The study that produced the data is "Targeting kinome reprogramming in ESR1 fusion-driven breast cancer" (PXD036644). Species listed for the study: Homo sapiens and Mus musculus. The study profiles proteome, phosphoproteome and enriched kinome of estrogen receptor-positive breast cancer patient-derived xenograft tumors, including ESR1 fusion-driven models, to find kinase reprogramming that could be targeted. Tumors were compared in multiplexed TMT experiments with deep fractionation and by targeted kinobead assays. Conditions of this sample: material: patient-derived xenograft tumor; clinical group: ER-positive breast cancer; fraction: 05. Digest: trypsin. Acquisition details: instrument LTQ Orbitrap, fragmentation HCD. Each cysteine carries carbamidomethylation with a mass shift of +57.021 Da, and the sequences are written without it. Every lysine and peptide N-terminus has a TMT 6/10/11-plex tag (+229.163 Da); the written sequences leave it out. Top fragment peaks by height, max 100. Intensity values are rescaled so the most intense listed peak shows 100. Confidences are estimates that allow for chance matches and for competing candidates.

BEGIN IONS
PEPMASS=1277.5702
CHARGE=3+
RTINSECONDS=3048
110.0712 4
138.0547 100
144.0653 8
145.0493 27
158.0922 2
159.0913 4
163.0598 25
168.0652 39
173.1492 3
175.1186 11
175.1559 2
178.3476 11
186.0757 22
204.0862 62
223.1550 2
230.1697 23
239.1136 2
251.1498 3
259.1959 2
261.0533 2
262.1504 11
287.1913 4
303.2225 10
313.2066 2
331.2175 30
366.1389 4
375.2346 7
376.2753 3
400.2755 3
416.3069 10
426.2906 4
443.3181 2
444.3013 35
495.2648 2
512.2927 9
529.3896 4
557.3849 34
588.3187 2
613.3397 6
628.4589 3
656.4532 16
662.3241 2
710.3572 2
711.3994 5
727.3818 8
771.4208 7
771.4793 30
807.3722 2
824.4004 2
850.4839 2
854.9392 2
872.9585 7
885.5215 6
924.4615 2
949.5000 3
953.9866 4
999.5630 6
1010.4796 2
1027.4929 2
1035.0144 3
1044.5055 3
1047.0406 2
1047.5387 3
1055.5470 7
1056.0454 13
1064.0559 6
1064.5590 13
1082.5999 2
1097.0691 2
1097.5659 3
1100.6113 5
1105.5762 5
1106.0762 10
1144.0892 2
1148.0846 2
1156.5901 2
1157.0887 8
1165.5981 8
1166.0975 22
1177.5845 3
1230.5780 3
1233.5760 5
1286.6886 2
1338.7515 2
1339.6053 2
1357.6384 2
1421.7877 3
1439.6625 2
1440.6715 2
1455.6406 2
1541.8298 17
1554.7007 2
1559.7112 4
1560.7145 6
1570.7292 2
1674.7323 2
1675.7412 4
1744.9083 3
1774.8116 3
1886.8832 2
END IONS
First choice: no peptide assigned